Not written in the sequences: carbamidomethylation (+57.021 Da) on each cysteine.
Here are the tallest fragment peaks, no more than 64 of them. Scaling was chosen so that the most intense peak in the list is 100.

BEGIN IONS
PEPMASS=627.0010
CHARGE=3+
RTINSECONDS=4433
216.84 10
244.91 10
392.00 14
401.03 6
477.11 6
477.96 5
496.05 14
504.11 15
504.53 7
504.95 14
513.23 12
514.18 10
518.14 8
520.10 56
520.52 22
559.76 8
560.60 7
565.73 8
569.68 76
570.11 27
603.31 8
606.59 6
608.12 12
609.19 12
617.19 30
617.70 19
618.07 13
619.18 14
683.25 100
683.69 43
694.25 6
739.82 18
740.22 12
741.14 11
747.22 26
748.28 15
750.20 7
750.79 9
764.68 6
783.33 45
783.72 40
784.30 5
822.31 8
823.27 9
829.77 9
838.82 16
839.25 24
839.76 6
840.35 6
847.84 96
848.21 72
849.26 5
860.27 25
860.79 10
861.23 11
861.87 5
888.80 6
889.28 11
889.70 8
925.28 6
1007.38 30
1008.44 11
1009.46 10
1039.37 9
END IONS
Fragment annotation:
  1039.37 y9
  520.10 y9 2+
  569.68 y10 2+ +V
  683.69 y12 2+ +NL
  739.82 y13 2+ +L
  783.33 y14 2+ +S
  847.84 y15 2+ +E
  565.73 y15 3+
  401.03 b4
Peptide: ALESLNLVN[Deamidated]GEIEAHIR - 0.90
Mods: deamidation on N9 | Calculated mass: 1877.9847 Da | Explained intensity: 30% | Order not fixed by the main ion series: A1-L2, N6-L7, N9-R17

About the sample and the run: Sample origin: Rhizobium cf. leguminosarum. Recorded for this sample: material: whole cell lysate; treatment: sulfoquinovose. Digestion of the proteins employed trypsin. Note that the data were acquired on LTQ Orbitrap Elite with CID fragmentation. Fragments were measured at unit resolution, so match them within 0.5 m/z.